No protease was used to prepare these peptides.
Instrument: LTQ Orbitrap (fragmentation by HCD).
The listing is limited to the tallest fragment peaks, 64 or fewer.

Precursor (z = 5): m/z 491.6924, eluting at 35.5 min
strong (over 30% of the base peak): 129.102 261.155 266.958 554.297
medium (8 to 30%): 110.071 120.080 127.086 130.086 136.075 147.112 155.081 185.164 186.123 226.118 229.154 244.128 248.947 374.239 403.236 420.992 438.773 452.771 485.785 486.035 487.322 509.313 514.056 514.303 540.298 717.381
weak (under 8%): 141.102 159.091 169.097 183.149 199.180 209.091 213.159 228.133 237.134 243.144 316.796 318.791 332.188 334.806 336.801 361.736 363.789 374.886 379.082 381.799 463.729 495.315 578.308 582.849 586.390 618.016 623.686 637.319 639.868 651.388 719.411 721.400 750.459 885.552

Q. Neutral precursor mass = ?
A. Computed: 2453.426 Da. Method: (m/z − 1.00728) × 5.

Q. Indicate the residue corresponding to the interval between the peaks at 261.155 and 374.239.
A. Gap 113.084: leucine or isoleucine (L/I), residue mass 113.084.

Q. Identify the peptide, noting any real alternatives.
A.
1) GPGTKKVHVIFNYKGKNVLINK [high]

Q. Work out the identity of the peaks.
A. imm. H 110.071 | imm. F 120.080 | a2+ 127.086 | y1-H2O+ 129.102 | y1-NH3+ 130.086 | imm. Y 136.075 | y1+ 147.112 | b2+ 155.081 | y2-H2O+ 243.144 | y2-NH3+ 244.128 | y2+ 261.155 | y3+ 374.239 | b8++ 403.236 | b9++ 452.771 | y4+ 487.322 | b10++ 509.313 | b11++ 582.849 | y5+ 586.390 | b17+++ 623.686 | b12++ 639.868 | y12++ 719.411 | b13++ 721.400 | y8+ 885.552